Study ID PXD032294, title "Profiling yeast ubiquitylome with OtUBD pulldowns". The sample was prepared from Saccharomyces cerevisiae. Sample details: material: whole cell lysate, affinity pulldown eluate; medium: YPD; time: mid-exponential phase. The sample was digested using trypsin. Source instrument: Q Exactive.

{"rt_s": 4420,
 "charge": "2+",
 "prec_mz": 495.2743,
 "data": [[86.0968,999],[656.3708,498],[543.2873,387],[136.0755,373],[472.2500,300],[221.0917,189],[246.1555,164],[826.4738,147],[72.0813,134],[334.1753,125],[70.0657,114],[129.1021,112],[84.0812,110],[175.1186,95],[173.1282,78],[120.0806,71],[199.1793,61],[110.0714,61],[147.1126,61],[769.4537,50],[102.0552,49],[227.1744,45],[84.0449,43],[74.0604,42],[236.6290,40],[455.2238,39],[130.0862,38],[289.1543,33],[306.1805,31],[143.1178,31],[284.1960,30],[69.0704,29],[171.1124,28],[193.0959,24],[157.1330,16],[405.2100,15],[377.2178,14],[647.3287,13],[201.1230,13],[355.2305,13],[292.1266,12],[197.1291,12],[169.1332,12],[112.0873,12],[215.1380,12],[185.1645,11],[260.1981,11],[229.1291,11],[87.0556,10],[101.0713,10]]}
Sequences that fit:
#1 YGILAPEAR (0.99)
Modifications: none
Molecular formula: C45H72N12O13
Monoisotopic mass: 988.5342 Da
Bond coverage: 7 of 8
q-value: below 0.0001
Protein: Quinidine resistance protein 3 (QDR3, P38227)
Residues: 546-554
Taxon: Saccharomyces cerevisiae
Measured neutral mass: 988.534 Da
Residues the ladder does not order: P6-E7
Annotation:
* 175.12 = y1
* 246.16 = y2
* 472.25 = y4
* 236.63 = y4^2+
* 543.29 = y5
* 656.37 = y6
* 769.45 = y7
* 826.47 = y8
* 221.09 = b2
* 334.18 = b3
* 229.13 = y2-NH3
* 455.22 = y4-NH3
* 193.10 = a2
* 306.18 = a3
* 143.12 = internal-GI-CO
* 171.11 = internal-GI
* 199.18 = internal-IL-CO
* 227.17 = internal-IL
* 284.20 = internal-GIL
* 355.23 = internal-GILA
* 70.07 = P immonium
* 84.04 = E-H2O immonium
* 86.10 = L/I immonium
* 102.06 = E immonium
* 112.09 = R-NH3 immonium
* 136.08 = Y immonium